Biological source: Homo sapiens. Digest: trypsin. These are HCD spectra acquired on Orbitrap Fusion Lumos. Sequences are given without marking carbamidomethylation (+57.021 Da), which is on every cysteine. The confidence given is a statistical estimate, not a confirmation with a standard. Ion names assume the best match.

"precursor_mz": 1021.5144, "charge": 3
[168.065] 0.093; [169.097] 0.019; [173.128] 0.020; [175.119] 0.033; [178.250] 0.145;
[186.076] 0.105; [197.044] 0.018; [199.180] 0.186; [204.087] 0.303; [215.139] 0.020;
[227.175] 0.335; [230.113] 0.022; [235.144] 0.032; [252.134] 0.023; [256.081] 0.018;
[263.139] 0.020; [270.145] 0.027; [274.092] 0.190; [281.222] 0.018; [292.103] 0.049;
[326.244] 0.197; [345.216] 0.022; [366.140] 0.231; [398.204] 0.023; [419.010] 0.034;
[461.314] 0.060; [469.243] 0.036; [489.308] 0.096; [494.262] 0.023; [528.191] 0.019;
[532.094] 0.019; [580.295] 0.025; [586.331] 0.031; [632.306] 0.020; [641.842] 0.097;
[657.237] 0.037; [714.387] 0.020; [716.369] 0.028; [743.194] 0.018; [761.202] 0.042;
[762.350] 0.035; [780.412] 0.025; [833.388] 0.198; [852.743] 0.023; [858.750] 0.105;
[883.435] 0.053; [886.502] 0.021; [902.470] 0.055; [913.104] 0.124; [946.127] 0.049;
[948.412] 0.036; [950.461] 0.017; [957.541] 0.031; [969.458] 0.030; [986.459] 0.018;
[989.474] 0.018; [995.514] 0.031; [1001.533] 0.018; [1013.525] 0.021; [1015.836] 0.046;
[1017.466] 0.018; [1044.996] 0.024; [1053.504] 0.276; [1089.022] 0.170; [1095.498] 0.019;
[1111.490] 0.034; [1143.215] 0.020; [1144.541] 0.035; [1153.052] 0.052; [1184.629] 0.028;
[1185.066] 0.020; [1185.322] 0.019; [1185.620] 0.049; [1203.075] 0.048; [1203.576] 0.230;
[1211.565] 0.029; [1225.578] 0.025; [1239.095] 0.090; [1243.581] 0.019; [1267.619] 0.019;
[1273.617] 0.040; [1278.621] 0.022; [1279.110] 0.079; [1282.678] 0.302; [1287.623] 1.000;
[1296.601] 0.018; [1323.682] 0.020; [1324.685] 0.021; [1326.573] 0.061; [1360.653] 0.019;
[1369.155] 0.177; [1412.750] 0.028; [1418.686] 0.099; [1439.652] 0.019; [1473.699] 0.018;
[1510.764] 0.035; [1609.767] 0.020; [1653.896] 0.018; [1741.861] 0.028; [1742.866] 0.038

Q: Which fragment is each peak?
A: 175.12 (y1) | 762.35 (y7) | 833.39 (y8) | 948.41 (y9) | 1326.57 (y12) | 1439.65 (y13) | 1609.77 (y15) | 883.44 (y16 2+) | 969.46 (y18 2+) | 1053.50 (y20 2+) | 1089.02 (y21 2+) | 1153.05 (y22 2+) | 1203.58 (y23 2+) | 1239.10 (y24 2+) | 1287.62 (y25 2+) | 1369.16 (y26 2+) | 913.10 (y26 3+) | 1418.69 (y27 2+) | 946.13 (y27 3+) | 227.18 (b2) | 326.24 (b3) | 489.31 (b4) | 886.50 (b8) | 957.54 (b9) | 1045.00 (y20-NH3 2+) | 1144.54 (y22-NH3 2+) | 1278.62 (y25-H2O 2+) | 1279.11 (y25-NH3 2+) | 1185.62 (b23-H2O 2+) | 199.18 (a2) | 461.31 (a4) | 1015.84 (parent-NH3 3+) | 169.10 (int PA) | 230.11 (int TQ) | 235.14 (int VY-CO) | 252.13 (int PAT-H2O) | 263.14 (int VY) | 270.15 (int PAT) | 398.20 (int PATQ) | 469.24 (int PATQA)

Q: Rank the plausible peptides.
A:
* LLVYPATQAPAGDRGLISQYDASNNNSAR [99%]